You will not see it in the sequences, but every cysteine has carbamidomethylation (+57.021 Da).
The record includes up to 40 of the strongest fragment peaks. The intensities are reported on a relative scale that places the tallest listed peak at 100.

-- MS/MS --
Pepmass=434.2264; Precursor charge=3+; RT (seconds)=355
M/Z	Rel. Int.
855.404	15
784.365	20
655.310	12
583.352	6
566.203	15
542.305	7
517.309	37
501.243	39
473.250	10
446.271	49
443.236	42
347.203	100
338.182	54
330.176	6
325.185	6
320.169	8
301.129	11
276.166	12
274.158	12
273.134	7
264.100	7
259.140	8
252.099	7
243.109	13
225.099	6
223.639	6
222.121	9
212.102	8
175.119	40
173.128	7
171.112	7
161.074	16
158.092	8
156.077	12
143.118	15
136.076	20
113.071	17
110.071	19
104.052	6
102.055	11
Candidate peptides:
  SIHYPGEAVATR [very strong]
PTMs: none | Chemical formula: C57H89N17O18 | Calculated mass: 1299.6571 Da | Precursor mass error: +0.2 ppm | Share of listed intensity explained: 72% | Bond coverage: 7 of 11 | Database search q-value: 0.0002 | Observed mass: 1299.657 Da | Order not shown by the fragments: S1-H3, P5-E7
Peak annotations: 102.055 (imm(E)), 110.071 (imm(H)), 136.076 (imm(Y)), 143.118 (internal AV-CO), 158.092 (y1-NH3), 171.112 (internal AV), 173.128 (a2), 175.119 (y1), 223.639 (y4(2+)), 259.140 (y2-NH3), 273.134 (internal HY-CO), 276.166 (y2), 301.129 (internal HY), 320.169 (b3-H2O), 330.176 (y3-NH3), 338.182 (b3), 347.203 (y3), 446.271 (y4), 473.250 (a4), 501.243 (b4), 517.309 (y5), 784.365 (b7), 855.404 (b8)

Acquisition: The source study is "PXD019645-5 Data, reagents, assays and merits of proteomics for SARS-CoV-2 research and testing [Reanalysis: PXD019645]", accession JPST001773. Proteins were subjected to digestion with trypsin. The mass spectrometer was Orbitrap Fusion Lumos.